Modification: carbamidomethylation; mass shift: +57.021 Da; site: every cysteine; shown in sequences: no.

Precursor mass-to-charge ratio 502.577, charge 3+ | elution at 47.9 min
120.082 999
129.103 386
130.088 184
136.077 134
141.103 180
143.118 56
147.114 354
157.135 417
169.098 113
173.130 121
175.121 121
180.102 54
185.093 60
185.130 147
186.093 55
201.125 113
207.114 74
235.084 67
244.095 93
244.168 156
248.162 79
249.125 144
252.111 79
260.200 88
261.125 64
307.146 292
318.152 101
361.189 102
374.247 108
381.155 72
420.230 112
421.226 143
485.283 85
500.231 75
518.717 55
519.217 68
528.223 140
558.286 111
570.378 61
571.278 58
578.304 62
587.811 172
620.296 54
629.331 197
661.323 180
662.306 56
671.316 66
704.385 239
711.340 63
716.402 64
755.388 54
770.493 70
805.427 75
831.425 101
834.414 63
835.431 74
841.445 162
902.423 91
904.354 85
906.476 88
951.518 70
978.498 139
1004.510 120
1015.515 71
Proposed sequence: FENHFDNVENLK
Confidence: 0.99
PTMs: none
Formula: C67H96N18O22
Matched intensity: 38%
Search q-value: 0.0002
Order not fixed by the main ion series: F1-N3, V8-E9
Assignments: imm. F at 120.082 | y1-H2O at 129.103 | y1 at 147.114 | y1-NH3 at 130.088 | a2 at 249.125 | b4 at 528.223 | y8 at 978.498 | y9^2 at 558.286 | y3 at 374.247 | y7 at 831.425 | y2 at 260.200 | b7 at 904.354 | y4-H2O at 485.283 | a4 at 500.231 | internal ENH at 381.155 | y11-NH3^2 at 671.316 | y6 at 716.402
Probably co-isolated: ALM(+15.99)GLYHGQVLCK (3+), giving b2 at 185.130 | y2 at 307.146 | y3 at 420.230 | y6 at 704.385 | y7 at 841.445 | y8 at 1004.510

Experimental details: Digestion: trypsin. Instrument used: Orbitrap Fusion Lumos. Fragmentation used: HCD.